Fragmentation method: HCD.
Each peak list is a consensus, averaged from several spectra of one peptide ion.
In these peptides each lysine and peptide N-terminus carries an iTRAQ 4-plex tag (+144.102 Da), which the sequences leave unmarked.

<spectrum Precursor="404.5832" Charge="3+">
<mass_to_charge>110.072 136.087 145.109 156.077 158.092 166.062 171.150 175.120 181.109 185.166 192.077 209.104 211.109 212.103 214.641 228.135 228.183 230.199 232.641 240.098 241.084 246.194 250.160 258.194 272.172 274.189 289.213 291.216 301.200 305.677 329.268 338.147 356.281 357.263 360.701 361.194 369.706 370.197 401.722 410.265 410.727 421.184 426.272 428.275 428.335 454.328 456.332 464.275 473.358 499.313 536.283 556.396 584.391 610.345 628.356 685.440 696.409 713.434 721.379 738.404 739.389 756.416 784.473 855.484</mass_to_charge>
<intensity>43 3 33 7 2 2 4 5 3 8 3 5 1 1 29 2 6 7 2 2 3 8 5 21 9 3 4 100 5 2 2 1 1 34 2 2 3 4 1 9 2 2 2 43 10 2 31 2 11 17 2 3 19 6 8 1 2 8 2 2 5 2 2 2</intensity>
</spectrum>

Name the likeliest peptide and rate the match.
1. IVVQEAHK - near certain, 99%

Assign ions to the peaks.
immonium H 110.07, tag ion 145.11, AH-28 internal 181.11, AH internal 209.10, y2^2+ 214.64, VQ internal 228.14, a1 230.20, y3^2+ 250.16, b1 258.19, y1-17 274.19, y1 291.22, y4-18^2+ 305.68, a2 329.27, EAH internal 338.15, b2 357.26, y5-18^2+ 369.71, y5-17^2+ 370.20, y2-18 410.27, y2 428.28, a3 428.34, b3 456.33, y3 499.31, a4 556.40, b4 584.39, y4-18 610.35, y4 628.36, a5 685.44, b5-17 696.41, b5 713.43, y5-18 738.40, y5-17 739.39, y5 756.42, b6 784.47, y6 855.48

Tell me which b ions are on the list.
b1, b2, b3, b4, b5 and b6.

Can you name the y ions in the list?
y1, y2, y3, y4, y5 and y6.